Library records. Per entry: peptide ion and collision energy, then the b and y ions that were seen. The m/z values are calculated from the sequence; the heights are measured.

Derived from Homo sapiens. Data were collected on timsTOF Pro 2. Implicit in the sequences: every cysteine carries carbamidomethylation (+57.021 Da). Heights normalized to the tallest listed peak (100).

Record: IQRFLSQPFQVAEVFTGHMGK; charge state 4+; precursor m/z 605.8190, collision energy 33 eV
236.620 : 5 (y4++)
242.150 : 5 (b2)
273.163 : 10 (b4++)
315.655 : 9 (y6++)
329.705 : 8 (b5++)
335.175 : 14 (y3)
373.221 : 8 (b6++)
389.189 : 20 (y7++)
398.251 : 15 (b3)
437.251 : 16 (b7++)
438.723 : 12 (y8++)
472.234 : 24 (y4)
485.777 : 28 (b8++)
503.245 : 13 (y9++)
529.255 : 33 (y5)
538.763 : 6 (y10++)
545.319 : 29 (b4)
559.311 : 4 (b9++)
588.298 : 14 (y11++)
623.341 : 12 (b10++)
630.303 : 55 (y6)
652.327 : 15 (y12++)
658.404 : 30 (b5)
672.875 : 7 (b11++)
708.393 : 6 (b12++)
725.861 : 12 (y13++)
745.436 : 57 (b6)
772.915 : 8 (b13++)
774.387 : 26 (y14++)
777.371 : 96 (y7)
822.449 : 5 (b14++)
838.417 : 8 (y15++)
873.494 : 100 (b7)
876.440 : 55 (y8)
881.933 : 7 (y16++)
970.547 : 3 (b8)
1005.482 : 10 (y9)
1076.519 : 18 (y10)
1117.615 : 10 (b9)
1175.588 : 8 (y11)
1245.674 : 6 (b10)
1303.646 : 7 (y12)
1344.742 : 4 (b11)
1415.779 : 2 (b12)
1450.715 : 3 (y13)
1547.767 : 5 (y14)

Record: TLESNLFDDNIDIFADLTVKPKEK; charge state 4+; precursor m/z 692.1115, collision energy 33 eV
404.250 : 22 (y3)
471.803 : 38 (y8++)
501.303 : 60 (y4)
545.257 : 35 (b5)
564.835 : 44 (y10++)
629.398 : 33 (y5)
638.369 : 73 (y11++)
658.341 : 71 (b6)
694.911 : 41 (y12++)
728.466 : 33 (y6)
752.424 : 100 (y13++)
805.409 : 18 (b7)
808.967 : 45 (y14++)
829.514 : 55 (y7)
865.988 : 20 (y15++)
920.436 : 15 (b8)
923.501 : 43 (y16++)
942.598 : 29 (y8)
981.015 : 17 (y17++)
1035.463 : 22 (b9)
1054.549 : 19 (y18++)
1057.625 : 12 (y9)
1111.091 : 35 (y19++)
1128.662 : 24 (y10)
1149.506 : 28 (b10)
1275.731 : 41 (y11)
1388.815 : 12 (y12)
1616.926 : 20 (y14)

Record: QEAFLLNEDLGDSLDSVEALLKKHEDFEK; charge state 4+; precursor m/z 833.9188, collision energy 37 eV
329.146 : 32 (b3)
743.899 : 81 (y12++)
816.425 : 58 (b7)
836.949 : 11 (y14++)
894.462 : 51 (y15++)
945.468 : 36 (b8)
1052.034 : 42 (y18++)
1060.495 : 30 (b9)
1080.545 : 48 (y19++)
1137.087 : 100 (y20++)
1194.600 : 43 (y21++)
1429.227 : 6 (y25++)

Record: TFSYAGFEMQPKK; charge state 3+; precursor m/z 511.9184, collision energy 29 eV
249.123 : 79 (b2)
372.261 : 75 (y3)
482.750 : 77 (y8++)
599.800 : 78 (y10++)
631.360 : 16 (y5)
643.316 : 81 (y11++)
716.850 : 55 (y12++)
760.402 : 34 (y6)
907.471 : 47 (y7)
964.492 : 40 (y8)
1035.529 : 100 (y9)

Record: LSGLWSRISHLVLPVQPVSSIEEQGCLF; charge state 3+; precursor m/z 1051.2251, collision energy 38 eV
439.201 : 37 (y3)
496.222 : 30 (y4)
624.281 : 4 (y5)
625.854 : 34 (b11++)
675.388 : 72 (b12++)
731.930 : 100 (b13++)
753.324 : 34 (y6)
829.991 : 38 (b15++)
882.366 : 39 (y7)
894.020 : 47 (b16++)
992.081 : 67 (b18++)
995.450 : 20 (y8)
1000.557 : 23 (b9)
1135.655 : 21 (b21++)
1169.514 : 39 (y10)
1264.697 : 57 (b23++)
1298.184 : 49 (y23++)
1328.726 : 25 (b24++)
1357.237 : 49 (b25++)
1365.635 : 13 (y12)
1689.815 : 22 (y15)

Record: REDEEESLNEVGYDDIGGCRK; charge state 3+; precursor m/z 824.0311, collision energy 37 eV
403.203 : 96 (y7++)
542.248 : 96 (y9++)
577.287 : 40 (y5)
620.293 : 54 (y11++)
665.792 : 73 (b11++)
788.306 : 91 (b6)
920.425 : 10 (y8)
947.403 : 100 (b16++)
988.422 : 79 (b8)
1083.489 : 70 (y9)
1140.510 : 52 (y10)
1239.579 : 60 (y11)

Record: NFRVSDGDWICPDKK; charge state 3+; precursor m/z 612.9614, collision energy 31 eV
262.119 : 10 (b2)
275.208 : 38 (y2)
324.163 : 14 (y5++)
360.177 : 2 (b6++)
380.705 : 15 (y6++)
388.688 : 20 (b7++)
390.235 : 11 (y3)
418.220 : 13 (b3)
446.201 : 10 (b8++)
473.744 : 27 (y7++)
487.287 : 55 (y4)
517.288 : 6 (b4)
531.258 : 4 (y8++)
539.241 : 17 (b9++)
559.769 : 10 (y9++)
595.783 : 8 (b10++)
604.320 : 7 (b5)
617.282 : 13 (y10++)
647.318 : 100 (y5)
660.798 : 10 (y11++)
675.798 : 10 (b11++)
710.332 : 10 (y12++)
719.347 : 24 (b6)
760.402 : 47 (y6)
776.369 : 11 (b7)
781.838 : 13 (b13++)
788.383 : 5 (y13++)
845.886 : 10 (b14++)
861.917 : 9 (y14++)
891.396 : 79 (b8)
946.482 : 18 (y7)
1061.508 : 11 (y8)
1077.475 : 31 (b9)
1118.530 : 2 (y9)
1190.559 : 20 (b10)
1350.590 : 8 (b11)

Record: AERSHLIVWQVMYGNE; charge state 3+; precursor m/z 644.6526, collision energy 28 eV
319.125 : 27 (y3)
453.761 : 28 (b8++)
482.188 : 26 (y4)
546.801 : 46 (b9++)
581.279 : 26 (b5)
610.830 : 100 (b10++)
613.229 : 23 (y5)
660.365 : 58 (b11++)
694.363 : 14 (b6)
725.885 : 57 (b12++)
807.417 : 27 (b13++)
807.447 : 17 (b7)
835.927 : 22 (b14++)
840.356 : 20 (y7)
892.949 : 34 (b15++)
906.516 : 11 (b8)
1092.595 : 13 (b9)
1220.653 : 11 (b10)
1319.722 : 19 (b11)

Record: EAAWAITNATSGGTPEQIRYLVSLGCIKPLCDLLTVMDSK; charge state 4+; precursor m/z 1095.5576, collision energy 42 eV
529.241 : 100 (b5)
642.325 : 59 (b6)
743.372 : 73 (b7)
928.452 : 39 (b9)
1391.691 : 20 (y12)

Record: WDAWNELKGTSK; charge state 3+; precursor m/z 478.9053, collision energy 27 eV
317.200 : 93 (y6++)
335.193 : 69 (y3)
373.151 : 85 (b3)
392.214 : 53 (y4)
438.743 : 49 (y8++)
520.309 : 28 (y5)
531.783 : 56 (y9++)
550.762 : 95 (b9++)
567.301 : 75 (y10++)
624.815 : 100 (y11++)
633.393 : 94 (y6)
644.801 : 32 (b11++)
762.436 : 46 (y7)
876.479 : 77 (y8)
1062.558 : 34 (y9)

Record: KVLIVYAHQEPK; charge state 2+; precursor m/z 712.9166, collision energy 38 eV
244.166 : 41 (y2)
341.255 : 82 (b3)
373.208 : 62 (y3)
454.339 : 100 (b4)
553.407 : 41 (b5)
638.326 : 68 (y5)
709.363 : 78 (y6)
787.508 : 53 (b7)
872.426 : 32 (y7)
971.495 : 41 (y8)
1084.579 : 47 (y9)
1197.663 : 36 (y10)
1296.731 : 9 (y11)

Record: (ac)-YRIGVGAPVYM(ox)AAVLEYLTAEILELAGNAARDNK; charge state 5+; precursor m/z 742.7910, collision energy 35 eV
261.156 : 65 (y2)
423.215 : 54 (y8++)
458.733 : 86 (y9++)
515.275 : 55 (y10++)
532.284 : 84 (y4)
532.288 : 65 (b4)
579.797 : 56 (y11++)
636.339 : 15 (y12++)
674.358 : 39 (y6)
692.881 : 100 (y13++)
757.402 : 58 (y14++)
759.415 : 62 (b7)
792.921 : 59 (y15++)
843.444 : 73 (y16++)
845.422 : 62 (y8)
856.468 : 7 (b8)
899.987 : 53 (y17++)
916.460 : 42 (y9)
955.536 : 49 (b9)
1029.544 : 65 (y10)
1158.586 : 37 (y11)
1187.634 : 32 (y22++)
1271.670 : 25 (y12)
1384.754 : 19 (y13)